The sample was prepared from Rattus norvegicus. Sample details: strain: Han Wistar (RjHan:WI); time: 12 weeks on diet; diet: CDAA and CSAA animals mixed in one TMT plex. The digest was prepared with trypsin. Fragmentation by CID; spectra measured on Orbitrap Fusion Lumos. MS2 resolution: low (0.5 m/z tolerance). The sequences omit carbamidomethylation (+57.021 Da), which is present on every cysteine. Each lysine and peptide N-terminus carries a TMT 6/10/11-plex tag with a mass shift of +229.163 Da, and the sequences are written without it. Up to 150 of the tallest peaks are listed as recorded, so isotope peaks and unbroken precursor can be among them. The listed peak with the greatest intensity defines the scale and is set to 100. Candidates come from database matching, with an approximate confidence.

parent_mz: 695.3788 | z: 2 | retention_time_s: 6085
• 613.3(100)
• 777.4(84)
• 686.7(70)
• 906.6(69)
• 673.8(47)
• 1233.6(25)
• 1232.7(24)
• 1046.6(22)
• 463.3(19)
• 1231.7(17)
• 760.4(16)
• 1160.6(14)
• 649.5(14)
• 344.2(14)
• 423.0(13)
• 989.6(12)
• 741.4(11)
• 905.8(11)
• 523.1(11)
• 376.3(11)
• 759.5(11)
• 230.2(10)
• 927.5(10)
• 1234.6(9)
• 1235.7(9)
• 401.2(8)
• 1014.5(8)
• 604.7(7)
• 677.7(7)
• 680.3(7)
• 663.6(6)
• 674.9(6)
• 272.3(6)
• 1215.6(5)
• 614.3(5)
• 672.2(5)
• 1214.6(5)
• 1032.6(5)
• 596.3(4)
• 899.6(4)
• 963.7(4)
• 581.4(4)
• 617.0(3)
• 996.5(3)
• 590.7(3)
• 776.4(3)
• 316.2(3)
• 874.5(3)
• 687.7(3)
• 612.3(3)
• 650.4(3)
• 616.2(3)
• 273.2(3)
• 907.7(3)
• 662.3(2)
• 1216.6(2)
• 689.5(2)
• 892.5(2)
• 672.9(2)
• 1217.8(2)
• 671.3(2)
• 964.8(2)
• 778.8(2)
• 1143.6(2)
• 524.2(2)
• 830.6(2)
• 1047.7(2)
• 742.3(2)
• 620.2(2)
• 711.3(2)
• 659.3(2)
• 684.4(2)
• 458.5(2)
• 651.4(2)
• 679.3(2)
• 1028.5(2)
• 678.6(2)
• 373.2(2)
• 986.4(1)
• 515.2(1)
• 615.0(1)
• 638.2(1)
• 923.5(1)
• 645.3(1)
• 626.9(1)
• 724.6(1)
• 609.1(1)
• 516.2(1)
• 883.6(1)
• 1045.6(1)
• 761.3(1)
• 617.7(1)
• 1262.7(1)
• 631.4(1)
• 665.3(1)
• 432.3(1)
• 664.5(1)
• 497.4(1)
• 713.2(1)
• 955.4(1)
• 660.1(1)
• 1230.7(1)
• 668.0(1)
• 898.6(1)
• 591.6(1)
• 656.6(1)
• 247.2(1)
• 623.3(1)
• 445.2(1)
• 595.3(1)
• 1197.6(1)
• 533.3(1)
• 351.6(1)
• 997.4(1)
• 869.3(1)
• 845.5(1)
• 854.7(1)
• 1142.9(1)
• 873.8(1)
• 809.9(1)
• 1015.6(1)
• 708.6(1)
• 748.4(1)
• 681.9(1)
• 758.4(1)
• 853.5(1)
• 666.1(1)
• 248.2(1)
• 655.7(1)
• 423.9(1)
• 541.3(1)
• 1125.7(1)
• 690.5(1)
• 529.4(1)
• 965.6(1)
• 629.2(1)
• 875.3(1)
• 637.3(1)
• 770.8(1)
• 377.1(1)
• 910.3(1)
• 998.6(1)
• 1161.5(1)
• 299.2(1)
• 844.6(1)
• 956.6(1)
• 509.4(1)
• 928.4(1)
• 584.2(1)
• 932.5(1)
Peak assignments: y1 +K (376.3), y2 +S (463.3), y3 +W (649.5), y4 +Q (777.4), y5 +D (892.5), y6 +P (989.6), y7 +G (1046.6), b1 +N (344.2), b2 +G (401.2), b4 +PD (613.3), b5 +Q (741.4), b6 +W (927.5), b7 +S (1014.5), y4-H2O (759.5), y4-NH3 (760.4), y5-H2O (874.5), b4-NH3 (596.3), b7-H2O (996.5), a1 (316.2), a6 (899.6), precursor-H2O++ (686.7), y1 isotope (377.1), b4 isotope (614.3), y3 isotope (650.4), b5 isotope (742.3), y4-NH3 isotope (761.3), b6 isotope (928.4), b7 isotope (1015.6), y7 isotope (1047.7)
Interpretation: NGPDQWSK (prob. 99%)
Chemical formula: C56[13C]8H98N14[15N]2O18; Monoisotopic mass: 1388.7454 Da; Error: -1.7 ppm; Explained intensity: 49%; From protein: Carbonic anhydrase 1 (Ca1, B0BNN3); Protein positions: 12-19; Taxon: Rattus norvegicus; Measured neutral mass: 1388.743 Da; Residues whose order the peaks leave open: none